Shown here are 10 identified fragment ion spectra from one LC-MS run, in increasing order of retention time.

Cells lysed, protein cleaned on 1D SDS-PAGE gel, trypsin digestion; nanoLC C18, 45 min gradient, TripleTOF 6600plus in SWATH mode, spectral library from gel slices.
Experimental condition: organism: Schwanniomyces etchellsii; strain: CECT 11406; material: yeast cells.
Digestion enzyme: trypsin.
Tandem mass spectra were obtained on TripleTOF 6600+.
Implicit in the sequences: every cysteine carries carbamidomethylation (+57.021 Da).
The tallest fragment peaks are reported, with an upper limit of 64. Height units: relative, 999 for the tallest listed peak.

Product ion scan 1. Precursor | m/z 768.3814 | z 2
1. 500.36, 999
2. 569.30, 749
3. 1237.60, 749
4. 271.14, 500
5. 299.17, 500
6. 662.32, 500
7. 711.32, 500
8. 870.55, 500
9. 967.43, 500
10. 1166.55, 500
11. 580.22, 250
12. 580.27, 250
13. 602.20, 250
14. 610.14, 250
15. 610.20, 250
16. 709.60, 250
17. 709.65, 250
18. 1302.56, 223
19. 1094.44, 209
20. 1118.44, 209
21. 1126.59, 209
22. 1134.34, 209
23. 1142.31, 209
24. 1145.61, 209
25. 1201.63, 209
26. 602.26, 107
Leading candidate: VAQAQAASFGSSQQR - highly likely
Chemical formula: C63H102N22O23; Monoisotopic mass: 1534.7488 Da; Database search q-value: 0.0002; Order not shown by the fragments: V1-Q3, Q5-A6, A7-F9, G10-R15
Ions assigned: 271.14 = int AQA, 299.17 = b3, 569.30 = b6, 662.32 = y6, 1166.55 = y11, 1237.60 = y12

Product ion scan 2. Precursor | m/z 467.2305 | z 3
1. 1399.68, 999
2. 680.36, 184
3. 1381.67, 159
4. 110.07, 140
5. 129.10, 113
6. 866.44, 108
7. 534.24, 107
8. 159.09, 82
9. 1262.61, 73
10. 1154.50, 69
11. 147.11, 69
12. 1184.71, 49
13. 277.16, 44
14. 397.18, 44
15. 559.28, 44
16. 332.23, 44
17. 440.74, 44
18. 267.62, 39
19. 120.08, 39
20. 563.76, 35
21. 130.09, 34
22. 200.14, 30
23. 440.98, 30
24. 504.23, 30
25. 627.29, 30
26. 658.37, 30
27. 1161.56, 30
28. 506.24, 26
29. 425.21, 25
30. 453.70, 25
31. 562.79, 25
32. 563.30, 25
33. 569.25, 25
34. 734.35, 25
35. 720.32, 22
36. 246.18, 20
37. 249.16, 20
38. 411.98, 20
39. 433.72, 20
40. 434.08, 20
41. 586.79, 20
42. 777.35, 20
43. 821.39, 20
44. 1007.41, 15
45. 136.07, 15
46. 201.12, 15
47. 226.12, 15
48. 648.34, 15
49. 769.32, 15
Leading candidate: HTSAHWGETFVK - almost certain
Chemical formula: C64H90N18O18; Monoisotopic mass: 1398.6680 Da; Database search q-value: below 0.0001; Order not shown by the fragments: S3-A4
Ions assigned: 110.07 = imm H, 120.08 = imm F, 129.10 = y1-H2O, 130.09 = y1-NH3, 147.11 = y1, 159.09 = imm W, 246.18 = y2, 267.62 = b5 2+, 397.18 = b4, 425.21 = y7-NH3 2+, 433.72 = y7 2+, 453.70 = b8 2+, 504.23 = b9 2+, 506.24 = a5, 534.24 = b5, 627.29 = b11 2+, 680.36 = y6, 720.32 = b6, 777.35 = b7, 866.44 = y7, 1007.41 = b9, 1154.50 = b10, 1161.56 = y10, 1262.61 = y11, 1399.68 = p

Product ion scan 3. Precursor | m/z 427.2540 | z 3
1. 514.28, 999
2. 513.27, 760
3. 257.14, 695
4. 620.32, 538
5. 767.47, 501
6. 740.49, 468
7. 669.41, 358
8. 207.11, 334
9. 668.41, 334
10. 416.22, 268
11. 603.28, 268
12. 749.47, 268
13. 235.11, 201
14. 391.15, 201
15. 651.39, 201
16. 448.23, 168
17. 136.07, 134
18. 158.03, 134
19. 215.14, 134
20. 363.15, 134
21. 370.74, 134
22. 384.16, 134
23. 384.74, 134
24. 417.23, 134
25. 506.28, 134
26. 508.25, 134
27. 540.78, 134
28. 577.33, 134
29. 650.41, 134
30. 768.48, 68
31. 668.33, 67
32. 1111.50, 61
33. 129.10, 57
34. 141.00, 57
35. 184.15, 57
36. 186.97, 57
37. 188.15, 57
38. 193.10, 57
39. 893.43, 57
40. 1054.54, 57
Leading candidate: LTRPLSVPGSPR - highly likely
Chemical formula: C56H98N18O16; Monoisotopic mass: 1278.7408 Da; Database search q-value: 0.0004; Order not shown by the fragments: L1-T2, R3-S6, G9-R12
Ions assigned: 215.14 = b2, 257.14 = y5 2+, 416.22 = y4, 513.27 = y5, 651.39 = b6-NH3, 668.41 = b6, 749.47 = b7-H2O, 767.47 = b7

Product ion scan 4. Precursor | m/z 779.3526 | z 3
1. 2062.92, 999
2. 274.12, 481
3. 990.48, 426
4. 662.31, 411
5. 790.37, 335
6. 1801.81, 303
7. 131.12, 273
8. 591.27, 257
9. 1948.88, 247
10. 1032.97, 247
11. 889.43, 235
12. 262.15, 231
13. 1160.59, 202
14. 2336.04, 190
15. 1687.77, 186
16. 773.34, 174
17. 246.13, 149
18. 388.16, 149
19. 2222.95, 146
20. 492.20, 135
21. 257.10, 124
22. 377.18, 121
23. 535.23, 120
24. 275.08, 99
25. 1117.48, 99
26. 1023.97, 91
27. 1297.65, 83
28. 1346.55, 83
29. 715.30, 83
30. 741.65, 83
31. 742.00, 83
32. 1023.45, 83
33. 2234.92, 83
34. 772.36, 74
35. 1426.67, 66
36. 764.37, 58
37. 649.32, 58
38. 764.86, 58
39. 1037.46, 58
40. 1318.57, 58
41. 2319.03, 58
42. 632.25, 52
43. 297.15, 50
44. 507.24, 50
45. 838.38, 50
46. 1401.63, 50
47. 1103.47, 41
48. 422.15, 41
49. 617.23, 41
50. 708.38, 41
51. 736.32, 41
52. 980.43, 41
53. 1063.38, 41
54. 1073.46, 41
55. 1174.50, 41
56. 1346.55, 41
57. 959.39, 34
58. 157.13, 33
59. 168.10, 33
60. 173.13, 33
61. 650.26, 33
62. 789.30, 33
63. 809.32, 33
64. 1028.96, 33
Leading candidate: LCNFNCTEHGITVQAVDDSR - almost certain
Chemical formula: C95H150N30O35S2; Monoisotopic mass: 2335.0321 Da; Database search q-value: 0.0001; Order not shown by the fragments: G10-I11, S19-R20
Ions assigned: 246.13 = a2, 262.15 = y2, 274.12 = b2, 275.08 = int CN, 377.18 = y3, 388.16 = b3, 492.20 = y4, 507.24 = a4, 535.23 = b4, 591.27 = y5, 632.25 = b5-NH3, 649.32 = y12 2+, 662.31 = y6, 715.30 = b12-H2O 2+, 741.65 = y19 3+, 764.37 = y14 2+, 772.36 = y7-H2O, 773.34 = p-H2O 3+, 790.37 = y7, 809.32 = b6, 889.43 = y8, 980.43 = b17 2+, 990.48 = y9, 1023.45 = y18-NH3 2+, 1028.96 = b18-H2O 2+, 1103.47 = y19-NH3 2+, 1160.59 = y11, 1297.65 = y12, 1346.55 = b11, 1426.67 = y13, 1687.77 = y15, 1801.81 = y16, 1948.88 = y17, 2062.92 = y18, 2222.95 = y19, 2336.04 = p

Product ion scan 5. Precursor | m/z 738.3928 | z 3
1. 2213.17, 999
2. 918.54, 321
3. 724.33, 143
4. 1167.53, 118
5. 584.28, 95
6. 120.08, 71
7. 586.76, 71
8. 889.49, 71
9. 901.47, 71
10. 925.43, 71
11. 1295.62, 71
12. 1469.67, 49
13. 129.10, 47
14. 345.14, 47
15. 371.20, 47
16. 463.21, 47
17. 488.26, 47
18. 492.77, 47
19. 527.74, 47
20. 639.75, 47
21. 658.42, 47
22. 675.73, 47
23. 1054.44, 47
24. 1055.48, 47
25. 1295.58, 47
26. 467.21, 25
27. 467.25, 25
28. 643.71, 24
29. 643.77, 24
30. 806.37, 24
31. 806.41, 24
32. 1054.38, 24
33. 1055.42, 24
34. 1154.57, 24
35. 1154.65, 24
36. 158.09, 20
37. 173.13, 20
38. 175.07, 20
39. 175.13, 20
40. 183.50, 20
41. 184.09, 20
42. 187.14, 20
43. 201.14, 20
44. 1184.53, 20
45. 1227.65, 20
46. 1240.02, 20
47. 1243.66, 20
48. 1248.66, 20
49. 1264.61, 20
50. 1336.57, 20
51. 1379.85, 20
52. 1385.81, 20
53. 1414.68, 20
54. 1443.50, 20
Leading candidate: RVDTHDNSELKPYLLSLGR - highly likely
Chemical formula: C96H157N29O31; Monoisotopic mass: 2212.1600 Da; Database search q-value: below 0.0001; Order not shown by the fragments: R1-D3, T4-D6, N7-S8, P12-Y13, L14-R19
Ions assigned: 120.08 = b2-NH3 2+, 371.20 = b3, 463.21 = b8 2+, 584.28 = b10 2+, 658.42 = y6, 724.33 = b6, 918.54 = y8, 1054.44 = b9, 1167.53 = b10, 1295.62 = b11, 2213.17 = p

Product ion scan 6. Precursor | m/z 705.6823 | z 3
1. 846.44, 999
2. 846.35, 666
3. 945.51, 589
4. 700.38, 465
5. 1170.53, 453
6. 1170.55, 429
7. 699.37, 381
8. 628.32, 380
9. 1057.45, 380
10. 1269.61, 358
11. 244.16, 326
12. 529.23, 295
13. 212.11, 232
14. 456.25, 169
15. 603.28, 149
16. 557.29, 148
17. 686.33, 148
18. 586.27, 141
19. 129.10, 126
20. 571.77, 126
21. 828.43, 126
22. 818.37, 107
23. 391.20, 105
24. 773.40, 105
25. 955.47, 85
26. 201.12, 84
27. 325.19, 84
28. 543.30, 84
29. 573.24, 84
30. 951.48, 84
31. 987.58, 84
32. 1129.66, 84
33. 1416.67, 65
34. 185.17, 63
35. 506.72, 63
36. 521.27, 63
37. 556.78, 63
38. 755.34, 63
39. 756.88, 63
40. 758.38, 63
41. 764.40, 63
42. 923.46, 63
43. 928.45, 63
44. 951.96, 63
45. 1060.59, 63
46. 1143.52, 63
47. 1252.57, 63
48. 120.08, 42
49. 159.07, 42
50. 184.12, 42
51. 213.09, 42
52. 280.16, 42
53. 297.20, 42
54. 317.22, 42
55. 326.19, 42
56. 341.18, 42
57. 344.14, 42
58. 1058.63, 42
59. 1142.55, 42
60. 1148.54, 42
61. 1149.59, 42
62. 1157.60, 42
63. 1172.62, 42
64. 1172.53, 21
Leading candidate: SGHYQLCPNIVFAATPDPK - almost certain
Chemical formula: C95H143N25O28S; Monoisotopic mass: 2114.0255 Da; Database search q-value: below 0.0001; Order not shown by the fragments: S1-Q5, P16-D17, P18-K19
Ions assigned: 120.08 = imm F, 129.10 = y1-H2O, 212.11 = int PN, 244.16 = y2, 341.18 = y3-H2O, 456.25 = y4, 529.23 = b9 2+, 557.29 = y5, 573.24 = b5, 628.32 = y6, 686.33 = b6, 699.37 = y7, 828.43 = y8-H2O, 846.35 = b7, 846.44 = y8, 945.51 = y9, 1057.45 = b9, 1170.53 = b10, 1172.62 = y11, 1252.57 = b11-NH3, 1269.61 = b11, 1416.67 = b12

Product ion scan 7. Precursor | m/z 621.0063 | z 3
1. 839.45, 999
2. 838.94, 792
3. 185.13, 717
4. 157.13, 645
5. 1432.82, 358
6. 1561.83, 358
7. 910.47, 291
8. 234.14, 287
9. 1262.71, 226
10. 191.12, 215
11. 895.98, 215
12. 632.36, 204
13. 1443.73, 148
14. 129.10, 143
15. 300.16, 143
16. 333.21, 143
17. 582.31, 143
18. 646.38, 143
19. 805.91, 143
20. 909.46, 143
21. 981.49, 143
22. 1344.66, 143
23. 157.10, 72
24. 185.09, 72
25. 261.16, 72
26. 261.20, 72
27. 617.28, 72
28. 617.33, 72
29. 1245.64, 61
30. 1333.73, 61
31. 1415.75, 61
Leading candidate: ALDEGLVARDELFVVSK - highly likely
Chemical formula: C83H137N21O27; Monoisotopic mass: 1859.9993 Da; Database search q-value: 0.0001; Order not shown by the fragments: A1-L2, G5-L6, V7-V14, S16-K17
Ions assigned: 157.13 = a2, 185.13 = b2, 234.14 = y2, 261.16 = int LF, 300.16 = b3, 333.21 = y3, 805.91 = b15-NH3 2+, 838.94 = y15 2+, 839.45 = y15 2+ M+1, 1262.71 = y11, 1432.82 = y13, 1561.83 = y14

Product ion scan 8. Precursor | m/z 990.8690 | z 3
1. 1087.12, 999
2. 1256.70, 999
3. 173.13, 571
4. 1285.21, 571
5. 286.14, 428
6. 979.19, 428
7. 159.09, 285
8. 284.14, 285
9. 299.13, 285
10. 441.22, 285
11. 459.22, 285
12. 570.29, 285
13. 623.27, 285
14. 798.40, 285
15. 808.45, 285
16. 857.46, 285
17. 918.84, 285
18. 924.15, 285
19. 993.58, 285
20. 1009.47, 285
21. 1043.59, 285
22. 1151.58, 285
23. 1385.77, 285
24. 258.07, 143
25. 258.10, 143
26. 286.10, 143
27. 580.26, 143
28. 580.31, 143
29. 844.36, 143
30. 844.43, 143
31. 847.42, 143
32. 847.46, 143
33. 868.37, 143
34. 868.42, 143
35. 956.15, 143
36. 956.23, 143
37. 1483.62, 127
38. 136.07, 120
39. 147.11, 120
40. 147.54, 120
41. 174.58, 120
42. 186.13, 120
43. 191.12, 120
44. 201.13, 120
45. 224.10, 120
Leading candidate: SLSNGPEISTQQLTLDNTTVKELAGIIK - highly likely
Chemical formula: C128H220N34O46; Monoisotopic mass: 2969.5921 Da; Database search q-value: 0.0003; Order not shown by the fragments: S1-L2, S3-N4, P6-I8, T10-L13, T14-I27
Ions assigned: 147.11 = y1, 173.13 = a2, 441.22 = b5-H2O, 459.22 = b5, 798.40 = b8, 808.45 = y15 2+, 1043.59 = y19 2+, 1087.12 = y20 2+, 1256.70 = y23 2+, 1285.21 = y24 2+, 1385.77 = y26 2+

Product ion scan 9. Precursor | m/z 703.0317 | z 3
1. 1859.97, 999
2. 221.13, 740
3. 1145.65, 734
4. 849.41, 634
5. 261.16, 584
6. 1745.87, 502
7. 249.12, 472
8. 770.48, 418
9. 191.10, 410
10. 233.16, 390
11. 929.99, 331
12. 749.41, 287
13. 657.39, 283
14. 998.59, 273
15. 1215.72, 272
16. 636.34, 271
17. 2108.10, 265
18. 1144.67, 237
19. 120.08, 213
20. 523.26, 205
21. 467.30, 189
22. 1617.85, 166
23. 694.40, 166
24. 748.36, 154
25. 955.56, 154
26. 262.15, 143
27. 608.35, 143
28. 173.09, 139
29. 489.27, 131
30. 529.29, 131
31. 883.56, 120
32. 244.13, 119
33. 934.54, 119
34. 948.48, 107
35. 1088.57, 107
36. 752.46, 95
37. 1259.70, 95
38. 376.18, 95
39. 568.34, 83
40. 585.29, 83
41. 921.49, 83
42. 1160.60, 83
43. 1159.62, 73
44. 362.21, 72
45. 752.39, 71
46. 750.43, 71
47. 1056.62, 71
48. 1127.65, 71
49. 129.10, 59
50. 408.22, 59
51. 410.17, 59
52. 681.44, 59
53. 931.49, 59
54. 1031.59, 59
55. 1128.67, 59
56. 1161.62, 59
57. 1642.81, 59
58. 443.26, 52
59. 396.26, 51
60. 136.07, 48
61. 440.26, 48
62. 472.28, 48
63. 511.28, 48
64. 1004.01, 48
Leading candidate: TFLENVIRDAVTYTEHAK - highly likely
Chemical formula: C94H147N25O30; Monoisotopic mass: 2106.0746 Da; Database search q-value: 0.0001; Order not shown by the fragments: T1-F2, E4-D9, T14-K18
Ions assigned: 120.08 = imm F, 136.07 = imm Y, 221.13 = a2, 249.12 = b2, 362.21 = b3, 585.29 = y5, 748.36 = y6, 849.41 = y7, 921.49 = y16-NH3 2+, 929.99 = y16 2+, 948.48 = y8, 1088.57 = b9, 1159.62 = b10, 1745.87 = y15

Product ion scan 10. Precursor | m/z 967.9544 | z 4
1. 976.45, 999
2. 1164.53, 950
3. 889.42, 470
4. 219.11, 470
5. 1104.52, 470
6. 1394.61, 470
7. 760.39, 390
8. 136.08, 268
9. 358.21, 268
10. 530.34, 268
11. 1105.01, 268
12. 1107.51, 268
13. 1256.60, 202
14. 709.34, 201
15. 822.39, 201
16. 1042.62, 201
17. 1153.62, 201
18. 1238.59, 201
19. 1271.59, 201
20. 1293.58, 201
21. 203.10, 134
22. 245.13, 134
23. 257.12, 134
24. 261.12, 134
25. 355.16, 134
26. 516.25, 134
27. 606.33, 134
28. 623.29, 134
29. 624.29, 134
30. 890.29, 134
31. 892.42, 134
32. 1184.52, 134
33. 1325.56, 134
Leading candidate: AFTPYFTNSVQYLEPFIANAAETEGMSEDDIELR - highly likely
Chemical formula: C173H254N40O59S; Monoisotopic mass: 3867.7826 Da; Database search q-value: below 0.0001; Order not shown by the fragments: A1-F2, T3-Q11, Y12-E14, P15-E22, I31-R34
Ions assigned: 136.08 = imm Y, 219.11 = b2, 245.13 = int PF, 530.34 = y4, 623.29 = int PYFTN, 709.34 = b6-H2O, 760.39 = y6, 889.42 = y7, 976.45 = y8, 1104.52 = y20 2+, 1107.51 = y9, 1164.53 = y10, 1238.59 = b11-H2O, 1256.60 = b11, 1293.58 = y11, 1394.61 = y12